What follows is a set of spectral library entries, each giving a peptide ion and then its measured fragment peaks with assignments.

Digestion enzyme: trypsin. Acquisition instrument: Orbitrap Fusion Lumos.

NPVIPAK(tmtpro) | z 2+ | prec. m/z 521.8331
212.102 203 (b2)
223.063 43
225.042 32
226.822 629
230.170 84
252.134 91
277.118 56
293.160 122 (b3-H2O)
294.144 275 (b3-NH3)
299.061 88
300.062 132
301.059 122
305.214 90 (whole tag)
310.209 74 (int(PVI))
311.170 537 (b3)
344.979 32
347.974 32
388.286 41
396.261 38 (a4)
407.229 44 (b4-NH3)
416.037 40
418.995 53
424.255 48 (b4)
451.319 318 (y1)
491.018 27
565.763 39
566.261 40
619.409 999 (y3)
626.767 31
715.876 31
732.492 97 (y4)
745.321 53
881.505 50
885.511 84
887.523 73
888.512 36
Posterior probability: 90%

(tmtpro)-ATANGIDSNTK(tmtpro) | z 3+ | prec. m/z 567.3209
175.118 356
226.822 370
230.170 139
233.181 55
265.667 79
267.683 48 (y2-H2O++)
273.118 41
305.214 155 (whole tag)
324.703 52 (y3-H2O++)
325.196 52 (y3-NH3++)
331.694 51
348.256 39 (a1)
360.204 202
376.250 179 (b1)
385.229 56
388.288 50
394.235 203
418.298 140
433.273 35
451.320 497 (y1)
452.283 65
459.288 93 (b2-H2O)
465.252 60
477.298 267 (b2)
495.325 70
534.355 45 (y2-H2O)
546.357 226
548.335 359 (b3)
552.366 346 (y2)
558.333 58
588.317 78
634.386 34 (a4)
648.395 37 (y3-H2O)
649.384 69 (y3-NH3)
660.398 38
662.379 184 (b4)
666.410 113 (y3)
691.407 36 (a5)
699.343 34
701.392 58 (b5-H2O)
715.370 38
716.376 74
718.403 34
719.400 999 (b5)
736.418 78 (y4-NH3)
745.468 40
753.441 132 (y4)
772.432 43
804.486 63 (a6)
829.460 36
832.481 78 (b6)
850.461 73 (y5-H2O)
851.443 173 (y5-NH3)
868.468 158 (y5)
959.555 185
971.531 141
972.530 852
976.544 783
978.553 791
1000.527 44
1001.524 57
1004.536 52
1005.546 61
1006.550 67
Posterior probability: 99%